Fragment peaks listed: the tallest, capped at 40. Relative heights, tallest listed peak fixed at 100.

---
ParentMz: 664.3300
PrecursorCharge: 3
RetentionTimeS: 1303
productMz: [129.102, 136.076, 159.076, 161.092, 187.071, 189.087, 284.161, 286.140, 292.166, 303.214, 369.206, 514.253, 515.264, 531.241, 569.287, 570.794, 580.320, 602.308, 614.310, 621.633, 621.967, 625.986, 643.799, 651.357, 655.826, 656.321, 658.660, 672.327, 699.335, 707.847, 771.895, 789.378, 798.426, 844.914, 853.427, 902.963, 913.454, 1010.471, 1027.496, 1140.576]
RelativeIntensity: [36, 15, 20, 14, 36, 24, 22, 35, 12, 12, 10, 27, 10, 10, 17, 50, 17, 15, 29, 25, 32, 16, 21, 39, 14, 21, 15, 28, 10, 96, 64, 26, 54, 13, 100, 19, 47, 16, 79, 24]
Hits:
- DAVYKAWQYEYRDRK | secure, 99%
Formula: C91H131N25O26
Explained intensity: 50%
Bonds covered: 9 of 14
Protein match: Large ribosomal subunit protein bL20 (rplT, B2ULJ1)
Position in protein: 37-51
Annotated peaks: 129.102 y1-H2O, 136.076 Imm-Y, 159.076 a2, 187.071 b2, 286.140 b3, 292.166 internal YK, 303.214 y2, 369.206 y5++, 515.264 y7++, 569.287 y12+++, 602.308 y13+++, 625.986 y14+++, 658.660 precursor-NH3+++, 672.327 y9++, 699.335 y10-NH3++, 707.847 y10++, 771.895 y11++, 844.914 y12-NH3++, 853.427 y12++, 902.963 y13++
Probably co-isolated: TSLNDFANYRK (2+, m/z 664.83): 189.087 b2, 531.241 b5, 580.320 y4, 651.357 y5, 798.426 y6, 913.454 y7, 1027.496 y8, 1140.576 y9

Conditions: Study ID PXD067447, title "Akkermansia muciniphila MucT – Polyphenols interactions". Derived from Akkermansia muciniphila ATCC BAA-835. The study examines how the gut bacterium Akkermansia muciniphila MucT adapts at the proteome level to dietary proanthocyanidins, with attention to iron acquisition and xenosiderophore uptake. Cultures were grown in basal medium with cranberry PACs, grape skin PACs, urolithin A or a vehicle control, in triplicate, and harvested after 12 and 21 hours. The sample: strain: MucT (ATCC BAA-835); material: cells; medium: basal medium; treatment: vehicle control; time: 12 h. Peptides were produced with trypsin as the protease. Which instrument and fragmentation? Orbitrap Exploris 480 and HCD.